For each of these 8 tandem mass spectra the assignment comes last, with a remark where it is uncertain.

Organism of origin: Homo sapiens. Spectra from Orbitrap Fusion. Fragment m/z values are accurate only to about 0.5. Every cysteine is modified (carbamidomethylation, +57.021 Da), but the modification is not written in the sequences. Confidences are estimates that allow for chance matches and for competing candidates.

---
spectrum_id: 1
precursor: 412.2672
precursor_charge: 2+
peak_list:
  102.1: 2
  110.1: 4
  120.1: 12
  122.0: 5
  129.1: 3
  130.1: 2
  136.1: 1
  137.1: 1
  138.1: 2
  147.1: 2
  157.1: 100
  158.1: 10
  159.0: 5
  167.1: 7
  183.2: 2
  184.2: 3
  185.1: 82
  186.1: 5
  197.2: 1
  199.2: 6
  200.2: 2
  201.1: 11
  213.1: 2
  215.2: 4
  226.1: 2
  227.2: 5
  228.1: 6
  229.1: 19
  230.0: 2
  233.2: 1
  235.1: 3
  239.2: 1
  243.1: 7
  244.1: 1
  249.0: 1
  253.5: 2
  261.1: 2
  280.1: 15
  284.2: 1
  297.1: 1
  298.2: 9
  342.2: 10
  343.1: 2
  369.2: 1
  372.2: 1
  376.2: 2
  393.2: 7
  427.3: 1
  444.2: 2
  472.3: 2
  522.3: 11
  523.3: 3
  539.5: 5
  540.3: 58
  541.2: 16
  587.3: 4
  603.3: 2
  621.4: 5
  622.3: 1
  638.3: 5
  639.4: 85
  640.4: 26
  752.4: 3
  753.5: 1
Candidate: ALVELLR(+10) (confidence 98%)
Chemical formula: C31[13C]6H68N6[15N]4O10 | Protein: Rho guanine nucleotide exchange factor 2 (ARHGEF2, Q92974)
Peak assignments: y2 +LR(+10) at 298.2 | y4 +EL at 540.3 | y5 +V at 639.4 | y6 +L at 752.4 | y2-H2O at 280.1 | y3-H2O at 393.2 | y4-H2O at 522.3 | a2 at 157.1 | y1 or b2 at 185.1 | y4 13C at 541.2 | y5 13C at 640.4 | y6 13C at 753.5

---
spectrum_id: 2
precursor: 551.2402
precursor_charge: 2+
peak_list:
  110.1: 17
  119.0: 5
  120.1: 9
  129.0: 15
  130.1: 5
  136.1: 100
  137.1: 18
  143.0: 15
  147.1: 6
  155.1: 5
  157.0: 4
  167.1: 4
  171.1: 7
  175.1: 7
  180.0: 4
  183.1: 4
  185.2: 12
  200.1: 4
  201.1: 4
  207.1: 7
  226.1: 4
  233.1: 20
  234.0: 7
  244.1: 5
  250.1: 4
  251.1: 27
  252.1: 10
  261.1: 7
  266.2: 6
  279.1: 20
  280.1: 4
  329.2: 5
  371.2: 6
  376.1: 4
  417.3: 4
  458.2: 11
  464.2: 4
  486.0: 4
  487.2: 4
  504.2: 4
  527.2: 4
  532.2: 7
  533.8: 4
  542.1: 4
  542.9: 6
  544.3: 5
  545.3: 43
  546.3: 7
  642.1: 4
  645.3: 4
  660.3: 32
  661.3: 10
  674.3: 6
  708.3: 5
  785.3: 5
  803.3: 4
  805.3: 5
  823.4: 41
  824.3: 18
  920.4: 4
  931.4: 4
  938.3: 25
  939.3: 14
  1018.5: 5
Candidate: YDYDSSSVR(+10) (confidence 99%)
Chemical formula: C40[13C]6H66N8[15N]4O19 | Protein: Protein Niban 2 (NIBAN2, Q96TA1)
Peak assignments: y1 +R(+10) at 185.2 | y3 +SV at 371.2 | y4 +S at 458.2 | y5 +S at 545.3 | y6 +D at 660.3 | y7 +Y at 823.4 | y8 +D at 938.3 | b2 +YD at 279.1 | y1-H2O at 167.1 | y2-H2O at 266.2 | y5-H2O at 527.2 | y7-H2O at 805.3 | y8-H2O at 920.4 | b2-H2O at 261.1 | a2 at 251.1 | y5 13C at 546.3 | y6 13C at 661.3 | y7 13C at 824.3 | y8 13C at 939.3

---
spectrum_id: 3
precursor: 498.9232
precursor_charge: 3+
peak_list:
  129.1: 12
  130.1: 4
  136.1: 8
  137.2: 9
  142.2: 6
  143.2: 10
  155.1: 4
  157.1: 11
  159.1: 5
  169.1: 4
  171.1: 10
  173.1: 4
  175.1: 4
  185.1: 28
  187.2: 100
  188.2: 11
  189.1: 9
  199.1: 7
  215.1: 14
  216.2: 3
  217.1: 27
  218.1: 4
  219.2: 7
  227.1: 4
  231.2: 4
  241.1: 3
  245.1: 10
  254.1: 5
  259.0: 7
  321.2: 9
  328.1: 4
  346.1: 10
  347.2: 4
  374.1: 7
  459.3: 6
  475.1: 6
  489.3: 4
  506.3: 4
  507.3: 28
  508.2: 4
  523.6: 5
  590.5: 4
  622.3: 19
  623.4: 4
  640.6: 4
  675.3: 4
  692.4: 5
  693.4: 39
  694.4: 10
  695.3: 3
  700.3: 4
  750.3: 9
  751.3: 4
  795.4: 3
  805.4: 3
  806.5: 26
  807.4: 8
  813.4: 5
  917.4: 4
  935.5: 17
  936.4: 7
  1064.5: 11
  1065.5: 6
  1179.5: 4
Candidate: TLTDEELADWK(+8)R(+10) (confidence 99%)
Chemical formula: C52[13C]12H101N11[15N]6O23 | Protein: Signal transducer and activator of transcription 3 (STAT3, P40763)
Peak assignments: y1 +R(+10) at 185.1 | y2 +K(+8) at 321.2 | y3 +W at 507.3 | y3(2+) at 254.1 | y4 +D at 622.3 | y5 +A at 693.4 | y6 +L at 806.5 | y7 +E at 935.5 | y8 +E at 1064.5 | y9 +D at 1179.5 | y9(2+) at 590.5 | b2 +TL at 215.1 | y3-H2O at 489.3 | y5-H2O at 675.3 | a2 at 187.2 | imm. W at 159.1 | y3 13C at 508.2 | y4 13C at 623.4 | y5 13C at 694.4 | y6 13C at 807.4 | y7 13C at 936.4 | y8 13C at 1065.5

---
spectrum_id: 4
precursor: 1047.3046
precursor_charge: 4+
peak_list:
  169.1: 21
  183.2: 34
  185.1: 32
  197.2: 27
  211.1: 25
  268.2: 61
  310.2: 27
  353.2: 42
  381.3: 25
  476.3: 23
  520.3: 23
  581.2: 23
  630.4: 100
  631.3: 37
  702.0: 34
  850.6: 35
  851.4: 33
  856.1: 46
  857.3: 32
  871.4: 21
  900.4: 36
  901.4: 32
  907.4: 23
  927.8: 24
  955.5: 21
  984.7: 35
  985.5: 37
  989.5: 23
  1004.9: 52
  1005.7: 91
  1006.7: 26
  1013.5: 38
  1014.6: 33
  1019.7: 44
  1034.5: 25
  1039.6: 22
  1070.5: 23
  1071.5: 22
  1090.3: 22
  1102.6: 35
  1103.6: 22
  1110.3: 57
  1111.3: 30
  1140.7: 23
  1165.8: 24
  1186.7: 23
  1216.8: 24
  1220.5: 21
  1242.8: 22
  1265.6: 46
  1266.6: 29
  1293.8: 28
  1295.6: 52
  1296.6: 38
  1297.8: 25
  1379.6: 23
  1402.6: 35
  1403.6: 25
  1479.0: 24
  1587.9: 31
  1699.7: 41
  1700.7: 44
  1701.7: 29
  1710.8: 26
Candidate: none found

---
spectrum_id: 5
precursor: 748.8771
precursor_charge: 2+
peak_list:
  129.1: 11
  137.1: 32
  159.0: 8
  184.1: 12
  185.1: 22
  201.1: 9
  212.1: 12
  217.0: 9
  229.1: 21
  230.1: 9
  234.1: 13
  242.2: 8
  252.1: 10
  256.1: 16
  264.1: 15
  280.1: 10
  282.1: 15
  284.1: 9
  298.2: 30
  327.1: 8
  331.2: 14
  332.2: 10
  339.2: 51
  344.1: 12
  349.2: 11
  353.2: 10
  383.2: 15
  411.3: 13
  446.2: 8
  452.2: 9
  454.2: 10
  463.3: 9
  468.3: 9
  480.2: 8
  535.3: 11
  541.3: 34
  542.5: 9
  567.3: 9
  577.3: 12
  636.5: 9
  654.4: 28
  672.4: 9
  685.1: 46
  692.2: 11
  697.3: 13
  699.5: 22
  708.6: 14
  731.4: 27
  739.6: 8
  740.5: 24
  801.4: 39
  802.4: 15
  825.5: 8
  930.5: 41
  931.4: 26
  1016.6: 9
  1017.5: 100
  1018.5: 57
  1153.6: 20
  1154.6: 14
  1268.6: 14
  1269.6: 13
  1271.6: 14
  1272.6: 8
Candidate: NNDK(+8)SEFLSTAPR(+10) (confidence 99%)
Chemical formula: C50[13C]12H99N13[15N]6O23 | Protein: Origin recognition complex subunit 2 (ORC2, Q13416)
Peak assignments: y1 +R(+10) at 185.1 | y2 +P at 282.1 | y3 +A at 353.2 | y4 +T at 454.2 | y5 +S at 541.3 | y6 +L at 654.4 | y7 +F at 801.4 | y8 +E at 930.5 | y9 +S at 1017.5 | y10 +K(+8) at 1153.6 | y10(2+) at 577.3 | y11 +D at 1268.6 | b2 +NN at 229.1 | b3 +D at 344.1 | b4 +K(+8) at 480.2 | b5 +S at 567.3 | y2-H2O at 264.1 | b2-NH3 at 212.1 | b3-NH3 at 327.1 | a2 at 201.1 | a4 at 452.2 | y7 13C at 802.4 | y8 13C at 931.4 | y9 13C at 1018.5 | y10 13C at 1154.6 | y11 13C at 1269.6

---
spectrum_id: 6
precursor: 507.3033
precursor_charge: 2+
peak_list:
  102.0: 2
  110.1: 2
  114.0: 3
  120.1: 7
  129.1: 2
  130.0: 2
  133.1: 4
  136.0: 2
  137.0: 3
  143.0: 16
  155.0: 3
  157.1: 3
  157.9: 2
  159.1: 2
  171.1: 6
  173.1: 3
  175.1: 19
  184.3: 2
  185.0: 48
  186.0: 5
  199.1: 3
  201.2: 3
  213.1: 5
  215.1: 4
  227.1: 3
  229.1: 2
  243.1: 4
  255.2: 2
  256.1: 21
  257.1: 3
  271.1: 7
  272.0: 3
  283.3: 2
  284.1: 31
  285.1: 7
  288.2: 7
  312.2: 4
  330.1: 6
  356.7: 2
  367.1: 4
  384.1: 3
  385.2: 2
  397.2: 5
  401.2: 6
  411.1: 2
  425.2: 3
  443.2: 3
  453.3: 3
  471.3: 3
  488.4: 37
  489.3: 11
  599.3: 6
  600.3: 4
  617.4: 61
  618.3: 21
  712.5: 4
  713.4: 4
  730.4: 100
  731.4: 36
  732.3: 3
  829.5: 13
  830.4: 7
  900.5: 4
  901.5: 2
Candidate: IVFQEIVR(+10) (confidence 85%)
Chemical formula: C41[13C]6H78N8[15N]4O12 | Protein: Glucosylceramide transporter ABCA12 (ABCA12, Q86UK0)
Peak assignments: y1 +R(+10) at 185.0 | y2 +V at 284.1 | y3 +I at 397.2 | y6(2+) +FQE at 401.2 | y7 +V at 900.5 | b2 +IV at 213.1 | b4 +FQ at 488.4 | b5 +E at 617.4 | b6 +I at 730.4 | b7 +V at 829.5 | b4-NH3 at 471.3 | b5-H2O at 599.3 | b6-NH3 at 713.4 | imm. F at 120.1 | b4 13C at 489.3 | b5 13C at 618.3 | b6 13C at 731.4 | b7 13C at 830.4 | y7 13C at 901.5

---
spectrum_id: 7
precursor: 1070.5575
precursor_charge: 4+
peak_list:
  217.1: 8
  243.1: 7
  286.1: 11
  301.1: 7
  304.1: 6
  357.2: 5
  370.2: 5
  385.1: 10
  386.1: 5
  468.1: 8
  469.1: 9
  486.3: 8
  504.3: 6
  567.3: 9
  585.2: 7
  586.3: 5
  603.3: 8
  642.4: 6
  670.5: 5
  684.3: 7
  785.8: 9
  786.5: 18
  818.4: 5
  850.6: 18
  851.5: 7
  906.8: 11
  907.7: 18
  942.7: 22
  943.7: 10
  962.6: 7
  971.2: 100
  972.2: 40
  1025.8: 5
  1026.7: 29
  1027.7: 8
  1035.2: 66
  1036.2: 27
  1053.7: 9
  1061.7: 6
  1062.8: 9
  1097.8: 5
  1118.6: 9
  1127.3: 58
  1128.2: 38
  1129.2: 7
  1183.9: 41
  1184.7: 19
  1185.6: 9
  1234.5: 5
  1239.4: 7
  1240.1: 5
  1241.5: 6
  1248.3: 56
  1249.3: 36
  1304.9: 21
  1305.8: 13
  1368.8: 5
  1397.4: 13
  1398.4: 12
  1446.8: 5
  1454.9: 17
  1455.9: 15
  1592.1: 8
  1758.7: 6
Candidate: SESVTVNSFFSSVDGQLELLAQGALESTVSSVGALHALR(+10)PR(+10) (confidence 99%)
Chemical formula: C173[13C]12H300N44[15N]8O63 | Protein: Serine/threonine-protein phosphatase 6 regulatory subunit 1 (PPP6R1, Q9UPN7)
Peak assignments: y12(2+) at 642.4 | y16(2+) at 850.6 | y18(2+) +AL at 942.7 | y19(2+) +G at 971.2 | y20(2+) +Q at 1035.2 | y22(2+) +LA at 1127.3 | y23(2+) +L at 1183.9 | y24(2+) +E at 1248.3 | y25(2+) +L at 1304.9 | y26(2+) +Q at 1368.8 | y27(2+) +G at 1397.4 | y28(2+) +D at 1454.9 | b2 +SE at 217.1 | b3 +S at 304.1 | b5 +VT at 504.3 | b6 +V at 603.3 | y24-H2O(2+) at 1239.4 | b3-H2O at 286.1 | b5-H2O at 486.3 | b6-H2O at 585.2 | b4-H2O or y6(2+) at 385.1

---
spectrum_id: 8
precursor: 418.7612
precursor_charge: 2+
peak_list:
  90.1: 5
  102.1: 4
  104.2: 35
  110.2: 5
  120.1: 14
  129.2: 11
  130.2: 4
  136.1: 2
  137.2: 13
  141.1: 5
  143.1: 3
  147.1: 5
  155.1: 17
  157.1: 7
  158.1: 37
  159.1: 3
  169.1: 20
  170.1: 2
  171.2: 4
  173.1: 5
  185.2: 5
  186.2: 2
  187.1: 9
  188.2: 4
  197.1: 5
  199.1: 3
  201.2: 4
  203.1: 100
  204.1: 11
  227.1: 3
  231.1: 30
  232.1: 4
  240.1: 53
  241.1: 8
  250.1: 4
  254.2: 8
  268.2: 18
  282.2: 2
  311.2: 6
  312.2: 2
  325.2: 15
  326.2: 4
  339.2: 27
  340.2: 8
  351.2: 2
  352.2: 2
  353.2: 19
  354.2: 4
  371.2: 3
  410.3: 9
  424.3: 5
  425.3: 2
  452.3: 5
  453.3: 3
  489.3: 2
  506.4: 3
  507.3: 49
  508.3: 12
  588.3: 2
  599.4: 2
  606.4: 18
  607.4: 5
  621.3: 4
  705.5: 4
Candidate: MVVPAALK(+8) (confidence 99%)
Chemical formula: C32[13C]6H69N7[15N]2O9S
Peak assignments: y1 +K(+8) at 155.1 | y2 +L at 268.2 | y3 +A at 339.2 | y4 +A at 410.3 | y5 +P at 507.3 | y5(2+) at 254.2 | y6 +V at 606.4 | y7 +V at 705.5 | y7(2+) at 353.2 | b2 +MV at 231.1 | y1-H2O at 137.2 | a2 at 203.1 | y5 13C at 508.3 | y6 13C at 607.4